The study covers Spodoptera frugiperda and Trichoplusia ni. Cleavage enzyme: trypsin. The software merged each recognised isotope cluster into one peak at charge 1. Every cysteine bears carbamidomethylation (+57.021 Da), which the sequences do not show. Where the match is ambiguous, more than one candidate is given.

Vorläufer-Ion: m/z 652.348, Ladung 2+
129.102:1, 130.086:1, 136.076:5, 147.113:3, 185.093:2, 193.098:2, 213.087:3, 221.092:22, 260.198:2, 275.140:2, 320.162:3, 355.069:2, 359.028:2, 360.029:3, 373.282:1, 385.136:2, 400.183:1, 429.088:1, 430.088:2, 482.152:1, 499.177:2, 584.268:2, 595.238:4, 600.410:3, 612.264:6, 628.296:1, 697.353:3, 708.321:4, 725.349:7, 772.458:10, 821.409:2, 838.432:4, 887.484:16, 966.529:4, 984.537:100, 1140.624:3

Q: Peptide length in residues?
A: Length: 12 residues.

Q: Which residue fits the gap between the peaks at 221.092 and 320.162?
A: Difference 99.070, in line with valine (V) (residue mass 99.068).

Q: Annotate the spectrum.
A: 147.113 y(1), 260.198 y(2), 373.282 y(3), 600.410 y(5), 772.458 y(7), 887.484 y(8), 984.537 y(9), 1140.624 y(11), 221.092 b(2), 320.162 b(3), 129.102 y(1)-18, 130.086 y(1)-17, 966.529 y(9)-18, 193.098 a(2), 185.093 PD-28 internal, 213.087 PD internal, 385.136 PDGD internal, 400.183 GDNL internal, 499.177 PDGDN internal, 612.264 PDGDNL internal, 136.076 Y immonium

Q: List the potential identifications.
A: YGVPDGDNLLIK (confidence 99%)